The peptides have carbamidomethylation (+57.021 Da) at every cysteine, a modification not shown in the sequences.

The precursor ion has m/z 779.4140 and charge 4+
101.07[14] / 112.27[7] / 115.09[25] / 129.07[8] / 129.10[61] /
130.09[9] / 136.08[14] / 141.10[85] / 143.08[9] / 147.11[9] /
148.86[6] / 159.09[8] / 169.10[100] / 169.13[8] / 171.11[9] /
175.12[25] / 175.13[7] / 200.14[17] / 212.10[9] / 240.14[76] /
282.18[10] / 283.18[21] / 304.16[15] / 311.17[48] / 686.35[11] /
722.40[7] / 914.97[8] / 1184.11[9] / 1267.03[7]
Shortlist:
  AAPAPAAAKPALQQVSAPVDFAALGDRPEER: tentative
Fragment ions:
* 175.12 = y1+
* 304.16 = y2+
* 686.35 = y5+
* 914.97 = y17++
* 143.08 = b2+
* 240.14 = b3+
* 311.17 = b4+
* 115.09 = a2+
* 283.18 = a4+
* 282.18 = PAL internal
* 101.07 = Imm-Q

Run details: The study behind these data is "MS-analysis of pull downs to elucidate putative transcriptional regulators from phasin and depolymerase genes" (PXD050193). Species sampled: Cupriavidus necator H16. Conditions of this sample: strain: Re2058/pCB113 (derived from H16); material: promoter pull-down eluate from crude protein extract; medium: mineral salts medium with canola oil and urea; treatment: promoter DNA pull-down. The proteins underwent trypsin digestion. Mass spectrometer used: Q Exactive HF. Where isotope peaks gave a fragment's charge, it was converted to its singly charged m/z.